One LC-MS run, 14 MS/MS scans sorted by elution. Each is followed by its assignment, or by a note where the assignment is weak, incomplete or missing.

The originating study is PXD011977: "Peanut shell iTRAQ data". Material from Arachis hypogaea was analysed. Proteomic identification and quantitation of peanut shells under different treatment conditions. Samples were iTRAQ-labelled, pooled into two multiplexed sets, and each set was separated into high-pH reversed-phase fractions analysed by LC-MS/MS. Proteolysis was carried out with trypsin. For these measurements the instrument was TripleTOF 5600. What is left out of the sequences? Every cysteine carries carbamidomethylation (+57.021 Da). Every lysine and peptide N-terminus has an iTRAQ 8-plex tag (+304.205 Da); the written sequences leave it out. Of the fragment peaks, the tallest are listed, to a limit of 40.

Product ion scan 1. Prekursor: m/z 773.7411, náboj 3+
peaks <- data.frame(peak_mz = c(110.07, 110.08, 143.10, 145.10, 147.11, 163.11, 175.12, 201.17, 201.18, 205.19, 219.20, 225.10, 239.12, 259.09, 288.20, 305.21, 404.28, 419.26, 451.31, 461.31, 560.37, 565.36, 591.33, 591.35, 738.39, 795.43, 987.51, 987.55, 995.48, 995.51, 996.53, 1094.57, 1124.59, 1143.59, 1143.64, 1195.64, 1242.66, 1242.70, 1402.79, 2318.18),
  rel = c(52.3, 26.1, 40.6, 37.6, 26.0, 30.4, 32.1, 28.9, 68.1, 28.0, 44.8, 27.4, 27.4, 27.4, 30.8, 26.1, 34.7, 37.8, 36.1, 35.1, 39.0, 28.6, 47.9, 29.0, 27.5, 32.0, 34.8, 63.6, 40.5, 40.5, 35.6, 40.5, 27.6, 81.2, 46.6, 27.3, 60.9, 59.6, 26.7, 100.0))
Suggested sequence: NTAFGAEVTHSFSTNK - 0.99
Precursor error: -4.4 ppm; Explained intensity: 31%; Neutral mass: 2318.201 Da
Assigned peaks:
mz,ion
451.31,y1
565.36,y2
987.55,y6
1124.59,y7
419.26,b1
591.33,b3
738.39,b4
795.43,b5
995.51,b7
1094.57,b8
1195.64,b9
110.07,Imm-H
305.21,intact tag

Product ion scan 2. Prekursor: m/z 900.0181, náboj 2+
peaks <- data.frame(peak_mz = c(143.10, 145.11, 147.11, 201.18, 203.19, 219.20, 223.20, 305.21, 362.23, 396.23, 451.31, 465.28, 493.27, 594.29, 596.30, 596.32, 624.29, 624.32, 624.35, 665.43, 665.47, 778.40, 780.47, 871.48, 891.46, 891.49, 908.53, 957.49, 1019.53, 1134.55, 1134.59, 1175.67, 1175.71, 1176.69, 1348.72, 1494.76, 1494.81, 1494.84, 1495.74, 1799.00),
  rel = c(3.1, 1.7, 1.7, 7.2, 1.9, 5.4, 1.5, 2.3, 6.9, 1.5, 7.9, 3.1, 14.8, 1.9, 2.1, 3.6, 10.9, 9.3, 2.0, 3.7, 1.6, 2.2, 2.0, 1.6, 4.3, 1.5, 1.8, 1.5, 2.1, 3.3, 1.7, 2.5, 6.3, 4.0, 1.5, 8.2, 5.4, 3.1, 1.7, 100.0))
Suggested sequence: GMMPGIQDTLK - 0.99
Precursor error: +15.2 ppm; Explained intensity: 69%; Neutral mass: 1798.022 Da
Assigned peaks:
mz,ion
451.31,y1
780.47,y4
908.53,y5
1175.71,y8
362.23,b1
493.27,b2
624.32,b3
778.40,b5
891.46,b6
1019.53,b7
1134.55,b8
465.28,a2
596.32,a3
891.49,parent-NH3++
1799.00,parent
305.21,intact tag

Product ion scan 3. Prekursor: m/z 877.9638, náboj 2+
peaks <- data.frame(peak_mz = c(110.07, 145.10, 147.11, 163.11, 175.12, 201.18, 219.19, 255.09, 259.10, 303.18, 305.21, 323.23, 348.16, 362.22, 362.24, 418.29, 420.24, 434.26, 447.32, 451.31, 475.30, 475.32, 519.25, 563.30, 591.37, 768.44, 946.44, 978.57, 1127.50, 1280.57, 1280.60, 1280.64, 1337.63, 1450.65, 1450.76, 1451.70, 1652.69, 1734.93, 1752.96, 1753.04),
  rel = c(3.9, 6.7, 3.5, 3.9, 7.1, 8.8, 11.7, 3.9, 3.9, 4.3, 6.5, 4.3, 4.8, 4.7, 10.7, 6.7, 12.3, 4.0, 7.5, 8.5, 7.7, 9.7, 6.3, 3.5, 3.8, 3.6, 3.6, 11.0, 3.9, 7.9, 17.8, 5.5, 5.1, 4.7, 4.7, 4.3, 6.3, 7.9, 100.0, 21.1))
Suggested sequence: GIPSYWIDSEQR - 0.90
Precursor error: +10.7 ppm; Explained intensity: 17%; From protein: 4-hydroxy-3-methylbut-2-enyl diphosphate reductase (Ahy_B03g068148, A0A445A8U5); Organism: Arachis hypogaea; Neutral mass: 1753.913 Da
Assigned peaks:
mz,ion
175.12,y1
303.18,y2
519.25,y4
1280.60,y10
362.24,b1
475.32,b2
447.32,a2

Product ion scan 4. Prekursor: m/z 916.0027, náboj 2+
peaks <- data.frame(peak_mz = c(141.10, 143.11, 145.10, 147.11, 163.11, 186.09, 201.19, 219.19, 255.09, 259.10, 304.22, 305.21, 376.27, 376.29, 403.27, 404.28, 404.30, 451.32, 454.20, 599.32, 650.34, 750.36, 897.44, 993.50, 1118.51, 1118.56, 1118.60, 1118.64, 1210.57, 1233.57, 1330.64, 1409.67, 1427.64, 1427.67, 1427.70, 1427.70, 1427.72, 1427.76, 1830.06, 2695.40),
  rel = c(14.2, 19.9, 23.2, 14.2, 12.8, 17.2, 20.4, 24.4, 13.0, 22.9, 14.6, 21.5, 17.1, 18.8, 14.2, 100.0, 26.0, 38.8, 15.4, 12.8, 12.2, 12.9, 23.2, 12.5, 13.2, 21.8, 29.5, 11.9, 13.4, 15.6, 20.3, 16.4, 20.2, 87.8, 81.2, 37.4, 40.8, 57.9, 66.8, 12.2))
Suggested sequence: VPPDSPLAPEWYR - 0.90
Precursor error: +15.8 ppm; Explained intensity: 27%; Neutral mass: 1829.991 Da
Assigned peaks:
mz,ion
750.36,y5
1118.56,y9
1330.64,y11
1427.70,y12
404.28,b1
1409.67,y12-H2O
376.29,a1
305.21,intact tag

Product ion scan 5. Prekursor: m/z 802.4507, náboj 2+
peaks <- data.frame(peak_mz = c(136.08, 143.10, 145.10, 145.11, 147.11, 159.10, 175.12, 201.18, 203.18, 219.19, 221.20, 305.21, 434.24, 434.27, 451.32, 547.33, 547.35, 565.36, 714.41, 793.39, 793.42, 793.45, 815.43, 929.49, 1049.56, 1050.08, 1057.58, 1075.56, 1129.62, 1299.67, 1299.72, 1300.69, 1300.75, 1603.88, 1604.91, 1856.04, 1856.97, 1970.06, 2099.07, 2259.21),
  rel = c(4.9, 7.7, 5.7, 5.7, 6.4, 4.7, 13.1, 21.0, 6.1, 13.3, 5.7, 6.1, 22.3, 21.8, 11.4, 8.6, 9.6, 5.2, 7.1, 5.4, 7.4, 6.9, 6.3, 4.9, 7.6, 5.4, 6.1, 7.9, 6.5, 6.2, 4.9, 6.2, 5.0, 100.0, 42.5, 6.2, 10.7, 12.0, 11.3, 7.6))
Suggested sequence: EIMDVFNK - 0.90
Precursor error: -2.0 ppm; Explained intensity: 15%; From protein: Protein TIC 40, chloroplastic (Ahy_B01g051547, A0A445AM53); Organism: Arachis hypogaea; Neutral mass: 1602.887 Da
Assigned peaks:
mz,ion
451.32,y1
565.36,y2
1057.58,y6
434.27,b1
547.35,b2
793.42,b4
793.45,parent-H2O++

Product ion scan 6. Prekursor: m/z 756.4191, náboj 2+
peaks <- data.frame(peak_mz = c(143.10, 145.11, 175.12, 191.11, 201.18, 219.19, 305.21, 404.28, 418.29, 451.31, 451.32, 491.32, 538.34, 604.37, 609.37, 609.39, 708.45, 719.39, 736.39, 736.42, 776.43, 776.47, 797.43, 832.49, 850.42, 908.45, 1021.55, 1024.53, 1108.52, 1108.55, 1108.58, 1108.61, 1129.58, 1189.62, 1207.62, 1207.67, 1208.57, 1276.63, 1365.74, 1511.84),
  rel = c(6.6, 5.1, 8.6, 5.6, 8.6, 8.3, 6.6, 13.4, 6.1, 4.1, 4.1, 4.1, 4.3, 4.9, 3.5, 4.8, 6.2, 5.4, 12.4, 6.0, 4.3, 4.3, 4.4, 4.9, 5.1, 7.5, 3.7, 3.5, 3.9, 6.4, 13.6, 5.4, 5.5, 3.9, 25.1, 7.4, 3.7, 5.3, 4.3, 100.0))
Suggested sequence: VSIGDAIFTER - 0.99
Precursor error: -4.1 ppm; Explained intensity: 48%; Neutral mass: 1510.824 Da
Assigned peaks:
mz,ion
175.12,y1
736.39,y6
908.45,y8
1021.55,y9
1108.55,y10
404.28,b1
491.32,b2
776.43,b5
1511.84,parent
305.21,intact tag

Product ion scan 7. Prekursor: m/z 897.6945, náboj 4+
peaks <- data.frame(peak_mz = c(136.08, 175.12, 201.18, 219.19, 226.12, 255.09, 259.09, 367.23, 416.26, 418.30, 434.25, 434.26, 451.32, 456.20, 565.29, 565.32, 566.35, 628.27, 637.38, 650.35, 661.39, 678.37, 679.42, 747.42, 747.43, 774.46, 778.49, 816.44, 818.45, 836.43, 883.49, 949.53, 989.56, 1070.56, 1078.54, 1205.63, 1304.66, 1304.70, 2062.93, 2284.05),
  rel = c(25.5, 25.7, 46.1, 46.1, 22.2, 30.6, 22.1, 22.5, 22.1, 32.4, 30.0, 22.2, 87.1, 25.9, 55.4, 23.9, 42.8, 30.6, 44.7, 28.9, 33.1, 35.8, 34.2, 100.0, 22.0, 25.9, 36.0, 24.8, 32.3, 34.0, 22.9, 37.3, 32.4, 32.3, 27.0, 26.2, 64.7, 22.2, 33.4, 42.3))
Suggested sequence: EMIGTFSPQTEPYTHEMPEETTPSGIFAR - 0.90
Precursor error: +16.3 ppm; Explained intensity: 46%; From protein: Rho GDP-dissociation inhibitor (Ahy_A04g021128, A0A445DJH0); Organism: Arachis hypogaea; Neutral mass: 3586.749 Da
Assigned peaks:
mz,ion
175.12,y1
650.35,y6
747.42,y7
949.53,y9
1078.54,y10
1304.66,y12
2062.93,y18
434.26,b1
565.29,b2
678.37,b3
836.43,b5
1070.56,b7
2284.05,b17
818.45,b5-H2O
259.09,internal EE
628.27,internal PYTHE
136.08,Imm-Y

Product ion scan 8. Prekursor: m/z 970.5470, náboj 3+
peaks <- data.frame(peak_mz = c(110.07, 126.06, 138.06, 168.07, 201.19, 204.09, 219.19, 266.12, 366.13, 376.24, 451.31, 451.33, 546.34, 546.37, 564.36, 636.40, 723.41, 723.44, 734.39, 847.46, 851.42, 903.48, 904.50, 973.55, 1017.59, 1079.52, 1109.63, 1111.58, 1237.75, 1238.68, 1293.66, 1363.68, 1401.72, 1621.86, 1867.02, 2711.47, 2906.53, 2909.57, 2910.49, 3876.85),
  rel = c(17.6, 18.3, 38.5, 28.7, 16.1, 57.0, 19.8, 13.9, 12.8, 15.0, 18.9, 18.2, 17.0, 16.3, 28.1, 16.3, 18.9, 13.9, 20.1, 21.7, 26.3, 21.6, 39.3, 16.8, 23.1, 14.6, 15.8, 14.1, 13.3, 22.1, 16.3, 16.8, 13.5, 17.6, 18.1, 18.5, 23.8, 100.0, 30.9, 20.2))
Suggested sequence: AAVNALQHQPIVNAVIDGDDIIYR - 0.90
Precursor error: +16.4 ppm; Explained intensity: 29%; Neutral mass: 2908.619 Da
Assigned peaks:
mz,ion
564.36,y4
851.42,y7
1079.52,y9
1363.68,y12
376.24,b1
546.37,b3
1109.63,b8
546.34,y4-H2O
2909.57,parent
110.07,Imm-H

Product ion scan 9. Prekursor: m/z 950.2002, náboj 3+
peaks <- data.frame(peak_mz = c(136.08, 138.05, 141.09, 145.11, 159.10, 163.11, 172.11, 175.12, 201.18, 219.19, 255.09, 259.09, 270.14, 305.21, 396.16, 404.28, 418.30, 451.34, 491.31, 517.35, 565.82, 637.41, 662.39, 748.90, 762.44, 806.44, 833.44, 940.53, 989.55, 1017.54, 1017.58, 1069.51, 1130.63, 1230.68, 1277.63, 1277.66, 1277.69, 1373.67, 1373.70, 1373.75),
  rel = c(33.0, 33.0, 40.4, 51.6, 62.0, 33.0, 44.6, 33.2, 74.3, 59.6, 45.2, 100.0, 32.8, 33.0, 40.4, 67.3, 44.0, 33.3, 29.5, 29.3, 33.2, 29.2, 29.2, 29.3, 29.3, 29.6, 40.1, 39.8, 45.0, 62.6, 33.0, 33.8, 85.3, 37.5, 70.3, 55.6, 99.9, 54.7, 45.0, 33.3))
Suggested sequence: VSPDSLNLWGVVPTEEEQLK - 0.90
Precursor error: +10.8 ppm; Explained intensity: 21%; Neutral mass: 2847.579 Da
Assigned peaks:
mz,ion
1277.69,y8
404.28,b1
491.31,b2
1017.54,b7
1130.63,b8
1373.75,b10

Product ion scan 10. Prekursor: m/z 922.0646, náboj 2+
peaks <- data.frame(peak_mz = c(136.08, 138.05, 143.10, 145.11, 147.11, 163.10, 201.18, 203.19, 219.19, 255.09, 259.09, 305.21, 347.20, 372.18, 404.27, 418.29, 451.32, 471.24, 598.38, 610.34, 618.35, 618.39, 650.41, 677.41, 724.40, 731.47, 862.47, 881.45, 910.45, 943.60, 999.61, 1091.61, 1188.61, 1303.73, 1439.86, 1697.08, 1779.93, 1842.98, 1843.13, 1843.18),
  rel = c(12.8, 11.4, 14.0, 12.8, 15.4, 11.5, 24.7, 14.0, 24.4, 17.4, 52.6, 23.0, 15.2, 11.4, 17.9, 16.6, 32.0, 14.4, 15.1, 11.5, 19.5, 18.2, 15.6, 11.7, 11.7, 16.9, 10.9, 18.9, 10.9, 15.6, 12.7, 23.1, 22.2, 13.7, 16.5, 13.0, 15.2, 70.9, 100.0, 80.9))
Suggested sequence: VVDLIVHIAKQ - 0.90
Precursor error: -22.0 ppm; Explained intensity: 14%; Neutral mass: 1842.115 Da
Assigned peaks:
mz,ion
650.41,y3
999.61,y6
1439.86,y10
404.27,b1
618.39,b3
731.47,b4
943.60,b6
1697.08,b10

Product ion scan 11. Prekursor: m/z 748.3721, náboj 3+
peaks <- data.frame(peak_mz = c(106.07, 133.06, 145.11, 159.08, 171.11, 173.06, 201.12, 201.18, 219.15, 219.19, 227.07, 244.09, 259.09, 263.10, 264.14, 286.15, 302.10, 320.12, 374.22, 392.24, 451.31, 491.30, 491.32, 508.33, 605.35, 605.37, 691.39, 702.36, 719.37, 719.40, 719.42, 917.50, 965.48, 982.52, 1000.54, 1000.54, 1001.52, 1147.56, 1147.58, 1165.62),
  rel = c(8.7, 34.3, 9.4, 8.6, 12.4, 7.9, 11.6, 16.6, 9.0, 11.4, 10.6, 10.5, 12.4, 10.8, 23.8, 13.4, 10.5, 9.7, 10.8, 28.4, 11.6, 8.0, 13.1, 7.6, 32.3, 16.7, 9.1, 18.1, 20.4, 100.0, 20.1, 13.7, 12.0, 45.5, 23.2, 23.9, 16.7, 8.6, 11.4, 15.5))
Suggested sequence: SVNNPTTFVVADLFDGEN - 0.90
Precursor error: -5.2 ppm; Explained intensity: 50%; Neutral mass: 2242.094 Da
Assigned peaks:
mz,ion
133.06,y1
392.24,b1
605.35,b3
719.40,b4
917.50,b6
1165.62,b8
244.09,y2-H2O
302.10,y3-NH3
702.36,b4-NH3
1000.54,b7-H2O
1001.52,b7-NH3
1147.58,b8-H2O
171.11,internal VA
263.10,internal FD
320.12,internal FDG

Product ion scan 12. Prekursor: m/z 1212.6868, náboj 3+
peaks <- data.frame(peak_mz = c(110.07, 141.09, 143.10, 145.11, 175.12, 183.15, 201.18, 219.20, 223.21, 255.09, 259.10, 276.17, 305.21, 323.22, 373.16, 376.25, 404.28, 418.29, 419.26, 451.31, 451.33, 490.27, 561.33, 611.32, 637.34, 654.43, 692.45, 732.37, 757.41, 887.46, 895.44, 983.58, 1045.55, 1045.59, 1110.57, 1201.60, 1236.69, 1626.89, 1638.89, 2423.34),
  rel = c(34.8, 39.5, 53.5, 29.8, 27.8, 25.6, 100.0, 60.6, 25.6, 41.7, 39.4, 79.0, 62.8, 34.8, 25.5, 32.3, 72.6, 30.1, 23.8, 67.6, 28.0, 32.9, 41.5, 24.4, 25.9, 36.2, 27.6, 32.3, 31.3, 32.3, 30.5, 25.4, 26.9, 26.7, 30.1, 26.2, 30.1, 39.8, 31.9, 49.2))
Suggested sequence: VHILTDGRDVLDGSSVGFVETLENDLVK - 0.60 or LRNCDVFIGLHGSKPPFVRFVNWLR - 0.10
Different peptides fit this precursor.
Neutral mass: 3635.039 Da
Assigned peaks for the first candidate:
mz,ion
451.31,y1
404.28,b1
983.58,b6
1638.89,b12
110.07,Imm-H
305.21,intact tag

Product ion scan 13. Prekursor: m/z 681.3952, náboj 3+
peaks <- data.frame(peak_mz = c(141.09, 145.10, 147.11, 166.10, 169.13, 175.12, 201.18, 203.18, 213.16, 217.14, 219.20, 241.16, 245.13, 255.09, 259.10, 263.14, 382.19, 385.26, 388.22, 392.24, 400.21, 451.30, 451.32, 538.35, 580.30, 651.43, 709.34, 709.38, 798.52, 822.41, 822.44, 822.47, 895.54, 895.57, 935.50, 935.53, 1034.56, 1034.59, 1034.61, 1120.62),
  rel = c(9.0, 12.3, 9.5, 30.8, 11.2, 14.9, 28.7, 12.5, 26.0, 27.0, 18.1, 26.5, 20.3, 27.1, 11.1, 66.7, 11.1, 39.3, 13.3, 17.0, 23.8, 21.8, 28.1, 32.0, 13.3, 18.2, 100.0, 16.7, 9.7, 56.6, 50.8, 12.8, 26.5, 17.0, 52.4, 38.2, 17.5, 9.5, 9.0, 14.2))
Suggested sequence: SMGELLVLPFLSK - 0.99
Precursor error: -23.0 ppm; Explained intensity: 32%; Neutral mass: 2041.164 Da
Assigned peaks:
mz,ion
451.32,y1
538.35,y2
651.43,y3
895.57,y5
392.24,b1
580.30,b3
709.34,b4
822.44,b5
935.53,b6
1034.59,b7

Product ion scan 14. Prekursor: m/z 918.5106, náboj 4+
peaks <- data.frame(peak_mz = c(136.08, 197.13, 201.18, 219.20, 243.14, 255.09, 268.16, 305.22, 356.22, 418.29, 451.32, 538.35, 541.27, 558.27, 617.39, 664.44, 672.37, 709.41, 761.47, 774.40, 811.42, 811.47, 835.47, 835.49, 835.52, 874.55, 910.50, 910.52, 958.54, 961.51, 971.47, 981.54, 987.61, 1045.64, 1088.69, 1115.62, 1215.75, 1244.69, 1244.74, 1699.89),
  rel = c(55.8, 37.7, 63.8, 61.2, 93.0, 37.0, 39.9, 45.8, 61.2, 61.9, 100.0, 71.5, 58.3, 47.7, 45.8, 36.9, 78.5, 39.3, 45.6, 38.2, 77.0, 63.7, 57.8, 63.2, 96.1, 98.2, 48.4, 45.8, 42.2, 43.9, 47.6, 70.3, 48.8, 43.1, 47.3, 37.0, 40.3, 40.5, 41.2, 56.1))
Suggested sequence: VVNFAPIGLVNMLNNSGAIQTLEFDEEK - 0.60
Neutral mass: 3670.013 Da
Assigned peaks:
mz,ion
451.32,y1
709.41,y3
617.39,b3
835.49,b5
1045.64,b7
1215.75,b9